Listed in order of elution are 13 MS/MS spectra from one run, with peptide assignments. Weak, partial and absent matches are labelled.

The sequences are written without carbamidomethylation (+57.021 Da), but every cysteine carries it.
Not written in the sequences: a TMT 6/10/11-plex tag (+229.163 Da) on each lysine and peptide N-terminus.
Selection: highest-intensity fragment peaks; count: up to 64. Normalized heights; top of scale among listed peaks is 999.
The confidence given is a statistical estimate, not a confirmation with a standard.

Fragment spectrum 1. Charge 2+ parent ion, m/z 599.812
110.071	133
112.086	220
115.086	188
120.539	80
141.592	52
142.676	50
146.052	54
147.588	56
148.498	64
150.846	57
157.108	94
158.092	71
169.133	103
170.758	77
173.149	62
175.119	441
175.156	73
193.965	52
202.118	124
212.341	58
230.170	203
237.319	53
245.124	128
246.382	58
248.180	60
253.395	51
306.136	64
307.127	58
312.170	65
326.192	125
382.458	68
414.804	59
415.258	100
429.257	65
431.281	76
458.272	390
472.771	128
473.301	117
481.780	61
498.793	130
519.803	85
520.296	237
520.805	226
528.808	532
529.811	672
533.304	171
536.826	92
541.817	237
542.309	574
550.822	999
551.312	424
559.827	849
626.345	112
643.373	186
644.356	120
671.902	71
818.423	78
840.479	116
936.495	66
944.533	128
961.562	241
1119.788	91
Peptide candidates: no peptide assigned

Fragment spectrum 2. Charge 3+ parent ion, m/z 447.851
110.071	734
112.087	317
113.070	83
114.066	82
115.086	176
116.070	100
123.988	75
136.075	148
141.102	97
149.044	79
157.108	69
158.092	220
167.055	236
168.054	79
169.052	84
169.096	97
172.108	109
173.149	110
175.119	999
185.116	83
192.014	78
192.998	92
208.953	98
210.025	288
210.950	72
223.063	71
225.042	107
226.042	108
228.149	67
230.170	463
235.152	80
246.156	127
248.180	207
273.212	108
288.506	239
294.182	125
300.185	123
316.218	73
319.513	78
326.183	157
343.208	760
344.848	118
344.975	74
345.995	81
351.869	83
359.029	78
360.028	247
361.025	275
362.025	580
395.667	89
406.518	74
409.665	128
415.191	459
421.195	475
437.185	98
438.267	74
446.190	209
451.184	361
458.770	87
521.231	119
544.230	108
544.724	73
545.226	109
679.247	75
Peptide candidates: unknown

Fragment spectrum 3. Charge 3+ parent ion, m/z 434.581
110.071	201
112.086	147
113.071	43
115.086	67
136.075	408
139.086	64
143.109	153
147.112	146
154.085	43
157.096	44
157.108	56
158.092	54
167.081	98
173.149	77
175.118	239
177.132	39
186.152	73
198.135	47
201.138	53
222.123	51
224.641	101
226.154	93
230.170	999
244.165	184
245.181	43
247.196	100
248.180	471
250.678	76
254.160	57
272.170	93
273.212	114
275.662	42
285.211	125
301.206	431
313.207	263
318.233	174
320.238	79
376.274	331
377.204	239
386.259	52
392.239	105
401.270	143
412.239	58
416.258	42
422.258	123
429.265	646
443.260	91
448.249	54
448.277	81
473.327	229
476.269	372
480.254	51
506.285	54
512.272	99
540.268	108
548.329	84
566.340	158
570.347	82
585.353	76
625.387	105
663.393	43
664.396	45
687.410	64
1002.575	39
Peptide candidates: none found

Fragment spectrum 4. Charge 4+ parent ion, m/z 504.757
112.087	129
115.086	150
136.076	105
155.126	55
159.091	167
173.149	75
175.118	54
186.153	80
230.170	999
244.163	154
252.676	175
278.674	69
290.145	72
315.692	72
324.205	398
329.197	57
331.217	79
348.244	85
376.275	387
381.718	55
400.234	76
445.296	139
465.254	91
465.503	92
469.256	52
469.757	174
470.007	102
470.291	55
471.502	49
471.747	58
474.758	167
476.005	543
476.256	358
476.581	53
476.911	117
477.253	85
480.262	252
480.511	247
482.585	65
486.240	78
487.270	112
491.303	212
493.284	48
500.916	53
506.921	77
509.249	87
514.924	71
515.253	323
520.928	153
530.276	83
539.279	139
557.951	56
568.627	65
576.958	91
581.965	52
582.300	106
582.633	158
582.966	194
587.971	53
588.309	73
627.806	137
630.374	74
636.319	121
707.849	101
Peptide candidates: no peptide assigned

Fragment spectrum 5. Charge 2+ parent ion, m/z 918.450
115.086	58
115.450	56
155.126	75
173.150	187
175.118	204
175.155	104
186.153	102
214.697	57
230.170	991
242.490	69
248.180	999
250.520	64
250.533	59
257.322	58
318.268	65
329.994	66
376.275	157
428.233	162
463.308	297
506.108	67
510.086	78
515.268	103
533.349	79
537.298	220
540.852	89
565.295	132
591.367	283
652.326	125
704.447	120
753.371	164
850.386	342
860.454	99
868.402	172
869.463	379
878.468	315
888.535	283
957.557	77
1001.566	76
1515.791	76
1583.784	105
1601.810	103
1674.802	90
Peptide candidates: none found

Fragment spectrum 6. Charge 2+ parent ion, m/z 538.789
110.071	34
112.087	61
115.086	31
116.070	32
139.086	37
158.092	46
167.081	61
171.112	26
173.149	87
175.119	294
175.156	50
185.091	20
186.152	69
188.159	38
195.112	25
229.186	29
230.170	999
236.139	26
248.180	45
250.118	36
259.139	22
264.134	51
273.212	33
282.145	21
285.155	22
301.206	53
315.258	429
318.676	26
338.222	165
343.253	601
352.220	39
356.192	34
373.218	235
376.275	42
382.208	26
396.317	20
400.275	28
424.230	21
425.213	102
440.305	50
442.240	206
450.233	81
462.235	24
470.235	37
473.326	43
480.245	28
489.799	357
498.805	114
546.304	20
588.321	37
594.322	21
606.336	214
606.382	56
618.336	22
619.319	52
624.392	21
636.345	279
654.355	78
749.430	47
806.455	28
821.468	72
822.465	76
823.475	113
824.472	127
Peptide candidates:
- LPPS[Phospho]PTR [0.65]
Fragment assignments:
110.071	34	?
112.087	61	immonium R-NH3
115.086	31	?
116.070	32	?
139.086	37	?
158.092	46	y1-NH3
167.081	61	?
171.112	26	?
173.149	87	?
175.119	294	y1
175.156	50	?
185.091	20	?
186.152	69	?
188.159	38	?
195.112	25	int PP
229.186	29	?
230.170	999	whole tag
236.139	26	?
248.180	45	?
250.118	36	?
259.139	22	y2-NH3
264.134	51	?
273.212	33	?
282.145	21	?
285.155	22	?
301.206	53	?
315.258	429	a1
318.676	26	y6-H3PO4++
338.222	165	?
343.253	601	b1
352.220	39	?
356.192	34	y3-NH3
373.218	235	y3
376.275	42	?
382.208	26	?
396.317	20	?
400.275	28	?
424.230	21	?
425.213	102	?
440.305	50	b2
442.240	206	y4-H3PO4
450.233	81	?
462.235	24	?
470.235	37	?
473.326	43	?
480.245	28	?
489.799	357	p-H3PO4++
498.805	114	?
546.304	20	?
588.321	37	?
594.322	21	?
606.336	214	?
606.382	56	b4-H3PO4
618.336	22	?
619.319	52	?
624.392	21	?
636.345	279	y6-H3PO4
654.355	78	?
749.430	47	?
806.455	28	?
821.468	72	?
822.465	76	?
823.475	113	?
824.472	127	?

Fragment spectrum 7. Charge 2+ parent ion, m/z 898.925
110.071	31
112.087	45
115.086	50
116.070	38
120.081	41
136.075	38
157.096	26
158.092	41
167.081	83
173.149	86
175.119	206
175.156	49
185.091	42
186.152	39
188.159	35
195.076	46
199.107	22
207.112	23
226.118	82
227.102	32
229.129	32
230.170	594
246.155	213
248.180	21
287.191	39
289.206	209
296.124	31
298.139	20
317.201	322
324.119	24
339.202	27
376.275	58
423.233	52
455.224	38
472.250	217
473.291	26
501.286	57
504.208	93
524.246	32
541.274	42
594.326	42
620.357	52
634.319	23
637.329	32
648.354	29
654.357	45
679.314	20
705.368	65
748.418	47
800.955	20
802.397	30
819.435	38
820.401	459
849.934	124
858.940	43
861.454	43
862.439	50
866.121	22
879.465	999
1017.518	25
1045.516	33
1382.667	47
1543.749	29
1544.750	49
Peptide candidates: no confident match

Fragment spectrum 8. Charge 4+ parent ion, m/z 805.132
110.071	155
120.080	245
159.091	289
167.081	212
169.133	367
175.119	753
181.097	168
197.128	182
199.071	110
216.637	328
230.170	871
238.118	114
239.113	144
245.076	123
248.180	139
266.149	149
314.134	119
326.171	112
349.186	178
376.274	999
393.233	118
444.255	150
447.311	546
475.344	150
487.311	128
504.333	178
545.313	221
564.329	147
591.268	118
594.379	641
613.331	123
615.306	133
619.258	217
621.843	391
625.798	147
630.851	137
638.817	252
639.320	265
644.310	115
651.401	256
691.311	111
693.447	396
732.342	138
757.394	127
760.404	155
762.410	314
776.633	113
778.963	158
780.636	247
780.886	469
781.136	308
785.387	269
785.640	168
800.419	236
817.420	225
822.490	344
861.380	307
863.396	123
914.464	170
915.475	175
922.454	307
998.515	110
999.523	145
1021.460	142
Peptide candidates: not identified

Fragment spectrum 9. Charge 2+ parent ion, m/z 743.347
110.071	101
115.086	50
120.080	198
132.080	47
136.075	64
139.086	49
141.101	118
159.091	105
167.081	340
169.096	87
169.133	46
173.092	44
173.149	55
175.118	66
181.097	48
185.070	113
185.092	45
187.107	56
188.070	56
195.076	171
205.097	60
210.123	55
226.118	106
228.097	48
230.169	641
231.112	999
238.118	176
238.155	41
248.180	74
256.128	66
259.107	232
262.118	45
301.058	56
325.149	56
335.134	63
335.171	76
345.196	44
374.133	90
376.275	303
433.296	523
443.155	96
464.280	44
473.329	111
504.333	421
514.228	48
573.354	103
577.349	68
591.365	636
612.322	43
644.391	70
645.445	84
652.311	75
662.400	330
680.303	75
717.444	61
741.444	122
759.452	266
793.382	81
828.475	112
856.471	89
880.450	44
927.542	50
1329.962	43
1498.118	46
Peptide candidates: no peptide assigned

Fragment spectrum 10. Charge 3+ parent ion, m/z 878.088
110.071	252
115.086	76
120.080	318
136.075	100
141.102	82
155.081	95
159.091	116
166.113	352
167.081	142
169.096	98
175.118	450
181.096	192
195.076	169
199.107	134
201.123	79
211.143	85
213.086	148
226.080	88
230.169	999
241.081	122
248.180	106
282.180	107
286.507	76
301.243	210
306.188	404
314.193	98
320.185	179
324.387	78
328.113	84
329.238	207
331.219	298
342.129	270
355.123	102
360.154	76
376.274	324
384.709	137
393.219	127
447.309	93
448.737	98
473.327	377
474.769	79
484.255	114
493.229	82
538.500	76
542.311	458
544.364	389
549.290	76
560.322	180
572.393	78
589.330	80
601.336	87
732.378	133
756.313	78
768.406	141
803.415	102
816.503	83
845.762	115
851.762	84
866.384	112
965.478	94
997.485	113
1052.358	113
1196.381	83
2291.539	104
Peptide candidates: not identified

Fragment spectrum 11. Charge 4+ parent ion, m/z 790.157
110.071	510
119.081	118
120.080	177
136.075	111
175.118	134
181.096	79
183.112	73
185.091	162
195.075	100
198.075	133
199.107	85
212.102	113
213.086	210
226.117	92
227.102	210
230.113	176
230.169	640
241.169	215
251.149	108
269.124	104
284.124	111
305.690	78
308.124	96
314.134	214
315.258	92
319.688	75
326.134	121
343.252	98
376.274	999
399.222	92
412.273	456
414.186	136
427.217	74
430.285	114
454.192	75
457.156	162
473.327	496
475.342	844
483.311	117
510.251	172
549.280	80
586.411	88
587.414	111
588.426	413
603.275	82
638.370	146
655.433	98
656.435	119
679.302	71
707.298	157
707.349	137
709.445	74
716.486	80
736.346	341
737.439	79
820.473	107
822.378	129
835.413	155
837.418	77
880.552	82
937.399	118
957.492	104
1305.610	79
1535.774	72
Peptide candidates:
- LS[Phospho]PEVTQPDEDLHLQAEETQLVK [0.90]
Elemental formula: C129[13C]8H224N31[15N]2O49P
Source protein: Zinc finger protein 624 (ZNF624, Q9P2J8)
Fragment assignments:
110.071	510	immonium H
119.081	118	?
120.080	177	?
136.075	111	?
175.118	134	?
181.096	79	?
183.112	73	?
185.091	162	int PD-CO
195.075	100	?
198.075	133	?
199.107	85	int PE-CO
212.102	113	int TQ-H2O
213.086	210	int PD
226.117	92	int QP
227.102	210	int PE
230.113	176	int TQ
230.169	640	whole tag
241.169	215	?
251.149	108	int LH
269.124	104	?
284.124	111	?
305.690	78	?
308.124	96	?
314.134	214	?
315.258	92	a1
319.688	75	?
326.134	121	?
343.252	98	b1
376.274	999	y1
399.222	92	?
412.273	456	b2-H3PO4
414.186	136	?
427.217	74	int PEVT
430.285	114	?
454.192	75	?
457.156	162	int PDED
473.327	496	?
475.342	844	y2
483.311	117	?
510.251	172	b2
549.280	80	?
586.411	88	?
587.414	111	?
588.426	413	y3
603.275	82	?
638.370	146	b4-H3PO4
655.433	98	?
656.435	119	?
679.302	71	?
707.298	157	int PDEDLH
707.349	137	?
709.445	74	?
716.486	80	y4
736.346	341	b4
737.439	79	b5-H3PO4
820.473	107	?
822.378	129	?
835.413	155	b5
837.418	77	?
880.552	82	?
937.399	118	?
957.492	104	b15-H3PO4++
1305.610	79	?
1535.774	72	b12-H3PO4

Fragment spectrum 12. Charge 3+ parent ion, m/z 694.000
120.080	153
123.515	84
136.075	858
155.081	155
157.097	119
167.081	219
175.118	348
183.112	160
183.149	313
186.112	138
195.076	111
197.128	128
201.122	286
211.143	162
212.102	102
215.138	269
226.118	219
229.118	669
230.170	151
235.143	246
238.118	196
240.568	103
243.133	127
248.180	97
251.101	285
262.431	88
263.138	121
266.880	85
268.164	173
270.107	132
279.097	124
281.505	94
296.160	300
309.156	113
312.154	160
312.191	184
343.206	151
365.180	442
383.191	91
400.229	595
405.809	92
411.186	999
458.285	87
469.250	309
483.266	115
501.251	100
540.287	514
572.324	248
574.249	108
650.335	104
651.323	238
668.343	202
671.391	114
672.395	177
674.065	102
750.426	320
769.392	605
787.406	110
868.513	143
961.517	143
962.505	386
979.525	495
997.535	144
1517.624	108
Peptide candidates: not identified

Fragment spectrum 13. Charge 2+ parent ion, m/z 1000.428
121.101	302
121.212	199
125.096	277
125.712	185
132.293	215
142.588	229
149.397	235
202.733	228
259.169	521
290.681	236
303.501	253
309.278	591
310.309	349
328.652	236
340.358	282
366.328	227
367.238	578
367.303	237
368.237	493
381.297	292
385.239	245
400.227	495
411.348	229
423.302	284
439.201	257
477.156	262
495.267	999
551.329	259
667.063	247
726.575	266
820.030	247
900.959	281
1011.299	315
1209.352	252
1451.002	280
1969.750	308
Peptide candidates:
- GDCGT[Phospho]PSHS[Phospho]RRQPR [0.30]
- GDCGT[Phospho]PS[Phospho]HSRRQPR [0.20]
Fragment assignments for the leading candidate:
121.101	302	?
121.212	199	?
125.096	277	?
125.712	185	?
132.293	215	?
142.588	229	?
149.397	235	?
202.733	228	?
259.169	521	?
290.681	236	?
303.501	253	?
309.278	591	?
310.309	349	?
328.652	236	?
340.358	282	?
366.328	227	?
367.238	578	?
367.303	237	?
368.237	493	?
381.297	292	?
385.239	245	?
400.227	495	y3
411.348	229	?
423.302	284	?
439.201	257	?
477.156	262	?
495.267	999	?
551.329	259	?
667.063	247	?
726.575	266	?
820.030	247	?
900.959	281	?
1011.299	315	?
1209.352	252	?
1451.002	280	?
1969.750	308	?

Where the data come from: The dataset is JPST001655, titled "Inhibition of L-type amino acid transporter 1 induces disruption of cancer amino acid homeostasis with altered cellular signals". The specimen is from Homo sapiens. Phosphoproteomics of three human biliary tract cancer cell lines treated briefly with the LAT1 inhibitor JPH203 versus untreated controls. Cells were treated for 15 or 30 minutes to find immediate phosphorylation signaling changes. Conditions of this sample: material: biliary tract cancer cells; strain: KKU-100; time: 15 min; extract: Fe(III)-IMAC phosphopeptide enrichment. Protease: trypsin. The peptides were measured on Q Exactive.